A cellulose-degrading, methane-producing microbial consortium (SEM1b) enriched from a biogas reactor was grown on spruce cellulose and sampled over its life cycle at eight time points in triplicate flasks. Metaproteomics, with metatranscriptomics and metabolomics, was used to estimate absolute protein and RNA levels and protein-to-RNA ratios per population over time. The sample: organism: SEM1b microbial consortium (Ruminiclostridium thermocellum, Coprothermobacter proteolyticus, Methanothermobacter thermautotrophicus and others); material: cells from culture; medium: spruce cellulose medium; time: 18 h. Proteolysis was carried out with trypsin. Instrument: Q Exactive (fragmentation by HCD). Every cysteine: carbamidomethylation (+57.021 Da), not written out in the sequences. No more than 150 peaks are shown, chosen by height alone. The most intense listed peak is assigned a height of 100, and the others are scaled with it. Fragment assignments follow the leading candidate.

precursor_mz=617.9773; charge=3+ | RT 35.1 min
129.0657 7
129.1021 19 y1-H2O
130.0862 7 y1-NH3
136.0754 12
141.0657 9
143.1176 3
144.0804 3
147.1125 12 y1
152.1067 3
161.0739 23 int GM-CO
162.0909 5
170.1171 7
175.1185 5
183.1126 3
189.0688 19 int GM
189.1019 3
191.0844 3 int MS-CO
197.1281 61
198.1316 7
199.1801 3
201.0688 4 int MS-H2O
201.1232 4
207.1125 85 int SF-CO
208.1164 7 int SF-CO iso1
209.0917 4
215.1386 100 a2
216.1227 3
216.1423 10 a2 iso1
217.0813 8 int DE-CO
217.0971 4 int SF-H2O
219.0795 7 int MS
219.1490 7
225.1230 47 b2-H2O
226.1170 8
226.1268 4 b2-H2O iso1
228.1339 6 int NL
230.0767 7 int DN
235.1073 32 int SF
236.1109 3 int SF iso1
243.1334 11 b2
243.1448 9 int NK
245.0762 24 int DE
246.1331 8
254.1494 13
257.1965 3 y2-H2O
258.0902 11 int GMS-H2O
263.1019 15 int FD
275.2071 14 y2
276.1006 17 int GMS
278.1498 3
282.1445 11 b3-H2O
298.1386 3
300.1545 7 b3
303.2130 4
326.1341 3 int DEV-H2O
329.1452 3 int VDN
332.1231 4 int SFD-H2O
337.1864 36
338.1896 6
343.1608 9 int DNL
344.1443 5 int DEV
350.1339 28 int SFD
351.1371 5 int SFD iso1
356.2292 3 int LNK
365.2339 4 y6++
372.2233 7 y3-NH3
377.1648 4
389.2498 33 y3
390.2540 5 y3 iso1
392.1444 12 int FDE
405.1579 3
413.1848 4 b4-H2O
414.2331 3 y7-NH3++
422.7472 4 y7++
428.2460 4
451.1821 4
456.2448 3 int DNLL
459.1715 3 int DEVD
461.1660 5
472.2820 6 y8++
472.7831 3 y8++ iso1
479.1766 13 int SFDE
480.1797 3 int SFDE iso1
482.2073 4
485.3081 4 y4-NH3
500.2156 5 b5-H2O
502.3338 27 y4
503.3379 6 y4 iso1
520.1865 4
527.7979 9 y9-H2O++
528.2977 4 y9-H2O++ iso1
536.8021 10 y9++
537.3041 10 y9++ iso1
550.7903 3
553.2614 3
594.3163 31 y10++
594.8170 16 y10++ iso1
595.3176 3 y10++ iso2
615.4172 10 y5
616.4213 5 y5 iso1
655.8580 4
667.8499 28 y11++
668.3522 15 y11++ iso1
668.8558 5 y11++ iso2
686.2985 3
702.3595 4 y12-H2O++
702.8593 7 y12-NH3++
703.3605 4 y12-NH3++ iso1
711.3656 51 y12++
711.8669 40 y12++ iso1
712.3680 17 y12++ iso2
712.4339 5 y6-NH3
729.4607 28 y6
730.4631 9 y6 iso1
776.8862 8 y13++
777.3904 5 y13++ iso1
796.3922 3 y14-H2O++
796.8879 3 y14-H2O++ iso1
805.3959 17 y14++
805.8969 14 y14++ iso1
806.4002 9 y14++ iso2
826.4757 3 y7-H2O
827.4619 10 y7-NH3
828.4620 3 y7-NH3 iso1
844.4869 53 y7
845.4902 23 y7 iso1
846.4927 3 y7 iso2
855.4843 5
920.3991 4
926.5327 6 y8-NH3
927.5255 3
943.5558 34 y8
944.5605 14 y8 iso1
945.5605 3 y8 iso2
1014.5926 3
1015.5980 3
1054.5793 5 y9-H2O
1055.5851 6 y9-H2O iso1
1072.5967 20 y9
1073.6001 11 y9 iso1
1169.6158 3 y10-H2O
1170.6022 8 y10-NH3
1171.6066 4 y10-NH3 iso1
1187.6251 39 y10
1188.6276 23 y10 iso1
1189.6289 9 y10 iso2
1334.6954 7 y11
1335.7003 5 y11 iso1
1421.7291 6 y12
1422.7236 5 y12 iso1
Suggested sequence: ELGMSFDEVDNLLNKK
Conf.: 99%
PTMs: none; Error: +0.9 ppm; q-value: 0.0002; From protein: Acetate kinase (ackA, B5Y7W0); Position in protein: 256-271; Measured neutral mass: 1850.910 Da